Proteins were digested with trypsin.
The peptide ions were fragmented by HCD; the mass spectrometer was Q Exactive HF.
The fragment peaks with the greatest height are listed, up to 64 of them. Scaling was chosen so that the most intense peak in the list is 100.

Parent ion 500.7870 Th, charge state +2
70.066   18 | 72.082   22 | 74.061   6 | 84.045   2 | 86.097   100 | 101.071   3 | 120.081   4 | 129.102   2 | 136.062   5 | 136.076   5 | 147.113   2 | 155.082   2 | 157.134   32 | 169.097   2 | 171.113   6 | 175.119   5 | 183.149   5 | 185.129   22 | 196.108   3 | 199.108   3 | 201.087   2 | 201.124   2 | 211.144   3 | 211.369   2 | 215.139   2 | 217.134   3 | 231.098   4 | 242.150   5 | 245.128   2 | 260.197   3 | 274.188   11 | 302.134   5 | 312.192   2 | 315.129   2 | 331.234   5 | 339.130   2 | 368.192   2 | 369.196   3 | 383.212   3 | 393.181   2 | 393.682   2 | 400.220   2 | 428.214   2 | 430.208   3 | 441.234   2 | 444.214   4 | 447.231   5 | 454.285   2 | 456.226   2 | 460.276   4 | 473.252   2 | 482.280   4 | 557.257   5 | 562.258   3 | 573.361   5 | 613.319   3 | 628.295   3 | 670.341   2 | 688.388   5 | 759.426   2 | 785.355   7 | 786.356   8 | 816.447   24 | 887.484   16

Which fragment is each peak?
[(84.05, "imm. E-H2O"), (86.10, "imm. L/I"), (129.10, "y1-H2O"), (147.11, "y1"), (157.13, "a2"), (185.13, "b2"), (201.09, "int(EA)"), (242.15, "b3"), (260.20, "y2"), (315.13, "int(AGAD)"), (331.23, "y3"), (400.22, "a5"), (428.21, "b5"), (460.28, "y4"), (573.36, "y5"), (670.34, "b7"), (688.39, "y6"), (759.43, "y7"), (816.45, "y8"), (887.48, "y9")]

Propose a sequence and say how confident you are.
#1 IAGADIEALK (confident)